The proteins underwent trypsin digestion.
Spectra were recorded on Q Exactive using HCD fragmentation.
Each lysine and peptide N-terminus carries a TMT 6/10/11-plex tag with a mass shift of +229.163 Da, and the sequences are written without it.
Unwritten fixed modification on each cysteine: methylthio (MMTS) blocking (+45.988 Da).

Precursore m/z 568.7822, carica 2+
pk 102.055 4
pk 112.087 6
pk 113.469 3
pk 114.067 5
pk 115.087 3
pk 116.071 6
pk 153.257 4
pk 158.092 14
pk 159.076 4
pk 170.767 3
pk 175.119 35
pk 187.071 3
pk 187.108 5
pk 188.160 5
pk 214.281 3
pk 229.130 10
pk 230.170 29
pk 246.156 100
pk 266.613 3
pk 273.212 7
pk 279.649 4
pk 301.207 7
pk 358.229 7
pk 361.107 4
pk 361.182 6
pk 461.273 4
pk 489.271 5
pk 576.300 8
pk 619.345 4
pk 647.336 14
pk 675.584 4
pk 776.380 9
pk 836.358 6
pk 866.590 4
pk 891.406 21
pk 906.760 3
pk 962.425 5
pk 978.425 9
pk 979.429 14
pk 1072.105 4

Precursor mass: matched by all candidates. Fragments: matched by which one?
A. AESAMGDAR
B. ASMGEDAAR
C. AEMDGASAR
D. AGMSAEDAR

D
Match counts for b and y ions: 7 for A, 6 for B, 5 for C and 11 for D.

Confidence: 0.99
Peak identities: imm. E (102.055); imm. R-NH3 (112.087); y1-NH3 (158.092); int SA (159.076); y1 (175.119); int DA (187.071); y2-NH3 (229.130); intact tag (230.170); y2 (246.156); a1 (273.212); b1 (301.207); b2 (358.229); y3 (361.182); a3 (461.273); b3 (489.271); b4 (576.300); a5 (619.345); b5 (647.336); b6 (776.380); y8 (836.358); b7 (891.406)